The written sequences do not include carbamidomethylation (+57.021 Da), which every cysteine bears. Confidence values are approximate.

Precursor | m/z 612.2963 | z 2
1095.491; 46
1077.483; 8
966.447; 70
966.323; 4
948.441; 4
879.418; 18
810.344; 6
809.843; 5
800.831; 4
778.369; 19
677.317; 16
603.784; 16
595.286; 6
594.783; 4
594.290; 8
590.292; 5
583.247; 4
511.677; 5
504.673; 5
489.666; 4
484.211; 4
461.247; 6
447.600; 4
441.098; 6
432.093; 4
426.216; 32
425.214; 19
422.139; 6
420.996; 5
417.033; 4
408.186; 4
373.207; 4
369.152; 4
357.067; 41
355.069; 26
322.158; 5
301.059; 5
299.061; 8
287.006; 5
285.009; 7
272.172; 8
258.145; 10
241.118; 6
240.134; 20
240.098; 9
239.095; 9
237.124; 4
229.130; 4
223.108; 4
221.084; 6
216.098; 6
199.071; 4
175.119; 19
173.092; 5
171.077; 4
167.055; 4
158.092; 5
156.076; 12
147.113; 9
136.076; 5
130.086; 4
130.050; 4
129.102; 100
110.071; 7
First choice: KESTTSEQSAR, probability 99%
Calculated mass: 1222.5790 Da | Cleavages seen: 8 of 10 | Protein: ATP synthase F(1) complex subunit gamma, mitochondrial (ATP5F1C, P05631) | Position in protein: 243-253 | Protein's organism: Bos taurus | Specificity: one end was not made by the enzyme
Fragment assignments: 158.092 y1-NH3, 175.119 y1, 229.130 y2-NH3, 240.134 b2-H2O, 241.118 b2-NH3, 258.145 b2, 461.247 y4, 590.292 y5, 603.784 precursor-NH3²⁺, 677.317 y6, 778.369 y7, 879.418 y8, 948.441 y9-H2O, 966.447 y9, 1077.483 y10-H2O, 1095.491 y10

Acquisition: Sampled organism(s): Bos taurus. Conditions of this sample: material: rod outer segment membranes. Cleavage enzyme: trypsin. The mass spectrometer used was Orbitrap Exploris 480, with HCD as the fragmentation method.